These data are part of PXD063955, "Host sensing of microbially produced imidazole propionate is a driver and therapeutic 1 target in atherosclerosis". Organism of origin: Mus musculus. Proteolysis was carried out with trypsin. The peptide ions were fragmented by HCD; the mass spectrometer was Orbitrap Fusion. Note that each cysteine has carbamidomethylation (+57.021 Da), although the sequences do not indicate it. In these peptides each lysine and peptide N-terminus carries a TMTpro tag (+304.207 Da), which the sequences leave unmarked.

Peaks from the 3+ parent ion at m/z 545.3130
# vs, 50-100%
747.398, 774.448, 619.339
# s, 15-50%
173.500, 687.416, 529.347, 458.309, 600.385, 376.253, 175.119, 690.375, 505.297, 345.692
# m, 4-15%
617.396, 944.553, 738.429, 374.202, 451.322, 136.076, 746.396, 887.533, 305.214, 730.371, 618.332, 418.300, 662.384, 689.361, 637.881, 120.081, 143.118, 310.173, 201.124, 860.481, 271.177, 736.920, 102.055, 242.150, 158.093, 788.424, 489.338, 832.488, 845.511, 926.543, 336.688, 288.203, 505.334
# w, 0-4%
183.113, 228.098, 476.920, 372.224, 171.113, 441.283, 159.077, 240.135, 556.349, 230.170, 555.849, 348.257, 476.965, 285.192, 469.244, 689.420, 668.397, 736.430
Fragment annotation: 175.119 = y1+ +R, 288.203 = y2+ +L, 458.309 = y4+ +GL, 529.347 = y5+ +A, 600.385 = y6+ +A, 687.416 = y7+ +S, 774.448 = y8+ +S, 887.533 = y9+ +L, 944.553 = y10+ +G, 376.253 = b1+ +A, 505.297 = b2+ +E, 619.339 = b3+ +N, 690.375 = b4+ +A, 747.398 = b5+ +G, 860.481 = b6+ +L, 158.093 = y1-NH3+, 271.177 = y2-NH3+, 441.283 = y4-NH3+, 926.543 = y10-H2O+, 730.371 = b5-NH3+, 348.257 = a1+, 662.384 = a4+, 832.488 = a6+, 143.118 = internal GL-CO, 159.077 = internal SA, 171.113 = internal GL, 183.113 = internal LS-H2O, 201.124 = internal LS, 242.150 = internal AGL, 102.055 = immonium E, 305.214 = whole tag
Matches:
1) AENAGLSSAAGLLR, probability 0.99
Molecular formula: C63[13C]7H121N19[15N]2O23; Theoretical neutral mass: 1632.9120 Da; Bonds covered: 12 of 13; Species: Mus musculus; Measured neutral mass: 1632.917 Da